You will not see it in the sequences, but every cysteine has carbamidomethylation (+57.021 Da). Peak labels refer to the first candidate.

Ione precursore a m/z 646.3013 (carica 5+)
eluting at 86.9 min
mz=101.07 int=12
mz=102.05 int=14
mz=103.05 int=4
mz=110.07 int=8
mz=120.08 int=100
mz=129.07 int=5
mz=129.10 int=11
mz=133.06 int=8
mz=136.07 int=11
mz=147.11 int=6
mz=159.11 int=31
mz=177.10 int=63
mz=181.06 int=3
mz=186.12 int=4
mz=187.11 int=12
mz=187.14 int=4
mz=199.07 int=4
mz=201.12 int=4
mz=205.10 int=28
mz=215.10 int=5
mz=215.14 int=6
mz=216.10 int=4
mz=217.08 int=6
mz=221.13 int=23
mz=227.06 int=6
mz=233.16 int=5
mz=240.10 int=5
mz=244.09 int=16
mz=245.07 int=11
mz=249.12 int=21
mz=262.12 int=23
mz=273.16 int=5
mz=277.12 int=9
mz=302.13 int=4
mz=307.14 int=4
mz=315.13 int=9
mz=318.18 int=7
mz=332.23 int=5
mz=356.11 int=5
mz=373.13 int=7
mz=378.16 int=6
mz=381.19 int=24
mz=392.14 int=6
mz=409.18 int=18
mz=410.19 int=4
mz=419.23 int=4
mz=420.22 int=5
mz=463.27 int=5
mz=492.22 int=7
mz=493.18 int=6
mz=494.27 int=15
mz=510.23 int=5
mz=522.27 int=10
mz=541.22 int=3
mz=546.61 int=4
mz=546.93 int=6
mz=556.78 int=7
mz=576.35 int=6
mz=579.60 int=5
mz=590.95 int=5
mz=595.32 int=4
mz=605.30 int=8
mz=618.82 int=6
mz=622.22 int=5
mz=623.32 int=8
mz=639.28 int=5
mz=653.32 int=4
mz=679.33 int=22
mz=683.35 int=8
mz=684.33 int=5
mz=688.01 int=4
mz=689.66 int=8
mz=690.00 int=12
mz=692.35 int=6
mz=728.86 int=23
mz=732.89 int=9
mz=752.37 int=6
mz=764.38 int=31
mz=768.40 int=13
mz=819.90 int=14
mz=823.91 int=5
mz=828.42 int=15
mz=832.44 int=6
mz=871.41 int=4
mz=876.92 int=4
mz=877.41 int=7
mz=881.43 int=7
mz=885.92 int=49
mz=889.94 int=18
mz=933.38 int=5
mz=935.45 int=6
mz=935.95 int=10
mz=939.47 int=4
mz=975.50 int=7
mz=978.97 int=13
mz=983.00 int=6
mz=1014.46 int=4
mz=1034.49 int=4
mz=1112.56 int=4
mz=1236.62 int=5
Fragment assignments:
y1 147.11
y3 332.23
y4 463.27
y5 576.35
y8 975.50
y9 1112.56
y9 2+ 556.78
y11 2+ 679.33
y12 2+ 728.86
y13 2+ 764.38
y15 2+ 885.92
y15 3+ 590.95
y16 2+ 935.45
y17 2+ 978.97
b2 205.10
b3 262.12
b4 409.18
b5 522.27
b6 623.32
b9 1014.46
y1-H2O 129.10
y14-NH3 2+ 819.90
y15-NH3 2+ 877.41
y18-NH3 2+ 1034.49
b6-H2O 605.30
b7-H2O 752.37
a2 177.10
a4 381.19
a5 494.27
a6 595.32
internal SV-CO 159.11
internal GK 186.12
internal SV 187.11
internal IT-CO 187.14
internal VD 215.10
internal IT 215.14
internal QS 216.10
internal ED-CO 217.08
internal TF-CO 221.13
internal ED-H2O 227.06
internal DQ 244.09
internal ED 245.07
internal TF 249.12
internal FE 277.12
internal SVD 302.13
internal DQA 315.13
internal GFI 318.18
internal DEQ 373.13
internal TFE 378.16
internal FED 392.14
internal GFIT 419.23
imm. Q 101.07
imm. E 102.05
imm. H 110.07
imm. F 120.08
y16 2+ isotope 935.95
ID: GFGFITFEDEQSVDQAVNMHFHDIMGKK - 99%
Molecular formula: C144H211N37O44S2
Calculated monoisotopic mass: 3226.4852 Da
Intensity explained: 74%
Cleavages seen: 18 of 27
Source protein: DAZ-associated protein 1 (DAZAP1, Q96EP5)
Location: 155-182
Species: Homo sapiens
Measured neutral mass: 3226.470 Da
Order not shown by the fragments: G1-F2, F7-D9, E10-Q11, D14-Q15, N18-M19, F21-D23, G26-K27

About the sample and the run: Source organism: Homo sapiens. Conditions of this sample: extract: whole proteome; method: triplex SILAC (light/medium/heavy), basic reversed-phase fractionation, Q Exactive; silac mix: light lenalidomide 1 uM, medium lenalidomide 10 uM, heavy DMSO; fraction: 22. Proteins were digested with trypsin. Fragmented using HCD.